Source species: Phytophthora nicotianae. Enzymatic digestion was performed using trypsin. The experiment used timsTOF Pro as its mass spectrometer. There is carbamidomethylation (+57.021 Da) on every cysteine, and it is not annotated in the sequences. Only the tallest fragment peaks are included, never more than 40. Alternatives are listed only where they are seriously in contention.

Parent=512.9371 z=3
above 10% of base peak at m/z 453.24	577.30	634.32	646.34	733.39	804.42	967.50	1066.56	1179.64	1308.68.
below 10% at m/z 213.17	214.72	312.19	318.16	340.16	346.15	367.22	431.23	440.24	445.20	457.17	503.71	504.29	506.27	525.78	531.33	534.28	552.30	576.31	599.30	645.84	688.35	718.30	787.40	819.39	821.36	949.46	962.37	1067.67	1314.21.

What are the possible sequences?
* EVELVYAVGHQHR (prob. 99%)

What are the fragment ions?
mz,ion
440.24,y3
577.30,y4
634.32,y5
967.50,y8
1066.56,y9
1179.64,y10
1308.68,y11
733.39,b6
804.42,b7
787.40,y7-NH3
645.84,y11-H2O 2+
646.34,y11-NH3 2+
340.16,b3-H2O
453.24,b4-H2O
552.30,b5-H2O